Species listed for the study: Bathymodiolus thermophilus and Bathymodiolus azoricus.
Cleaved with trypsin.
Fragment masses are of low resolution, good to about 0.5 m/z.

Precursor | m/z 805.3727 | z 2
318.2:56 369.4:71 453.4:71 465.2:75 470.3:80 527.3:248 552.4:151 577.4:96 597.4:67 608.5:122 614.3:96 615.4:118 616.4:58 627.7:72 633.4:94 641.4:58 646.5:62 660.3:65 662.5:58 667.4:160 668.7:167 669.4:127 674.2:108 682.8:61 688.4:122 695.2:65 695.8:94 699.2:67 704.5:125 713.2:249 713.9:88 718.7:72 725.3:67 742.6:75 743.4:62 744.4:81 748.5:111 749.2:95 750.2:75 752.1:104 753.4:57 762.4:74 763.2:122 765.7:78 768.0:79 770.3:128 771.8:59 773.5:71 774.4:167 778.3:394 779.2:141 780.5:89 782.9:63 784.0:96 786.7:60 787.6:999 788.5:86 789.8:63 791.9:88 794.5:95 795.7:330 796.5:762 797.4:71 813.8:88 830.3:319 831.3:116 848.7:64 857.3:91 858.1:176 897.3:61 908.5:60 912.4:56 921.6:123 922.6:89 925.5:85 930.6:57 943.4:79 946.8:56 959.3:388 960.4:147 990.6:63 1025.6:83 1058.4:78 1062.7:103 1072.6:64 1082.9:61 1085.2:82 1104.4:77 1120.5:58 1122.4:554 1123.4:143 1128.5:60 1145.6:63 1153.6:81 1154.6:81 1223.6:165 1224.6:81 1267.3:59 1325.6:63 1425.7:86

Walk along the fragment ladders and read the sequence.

The precursor at m/z 805.3727 with charge 2+ has a neutral mass of 1608.731 Da.

y ladder, starting at 19.018 for water plus a proton, read from the C-terminus:
y? 318.2: +299.2 = a gap that fits L/I + W (order open)
y? 465.2: +147.0 = F
y? 552.4: +87.2 = S
y? 667.4: +115.0 = D
y? 830.3: +162.9 = Y
y? 959.3: +129.0 = E
y? 1122.4: +163.1 = Y
y? 1223.6: +101.2 = T
y? 1425.7: +202.1 = a gap that fits A + M, or C + V, or D + S, or T + T (order open)
Gap from the last y ion to MH+: 184.0 = a gap that fits A + L/I, or P + S (order open)

Stepping through the b ions from the N-terminus, beginning from a proton (1.007):
b? 780.5: +779.5 = an unresolved gap
b? 943.4: +162.9 = Y
b? 1058.4: +115.0 = D
b? 1145.6: +87.2 = S

Sequence with mass gaps: <gap 184.0><gap 202.1>TYEYDSF<gap 299.2>.

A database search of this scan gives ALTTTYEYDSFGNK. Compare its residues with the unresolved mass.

AL weighs 184.121, for the gap of 184.0.
TT weighs 202.095, for the gap of 202.1.
GNK weighs 299.159, for the gap of 299.2.
Peptide mass: 1608.731 Da (calculated).

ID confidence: secure, 99%
Identified fragments:
318.2 y3+
369.4 b4-H2O+
465.2 y4+
470.3 b5-H2O+
552.4 y5+
633.4 b6-H2O+
667.4 y6+
762.4 b7-H2O+
780.5 b7+
796.5 precursor-H2O++
830.3 y7+
831.3 y7+ isotope
925.5 b8-H2O+
943.4 b8+
959.3 y8+
960.4 y8+ isotope
1058.4 b9+
1104.4 y9-H2O+
1122.4 y9+
1123.4 y9+ isotope
1145.6 b10+
1223.6 y10+
1224.6 y10+ isotope
1425.7 y12+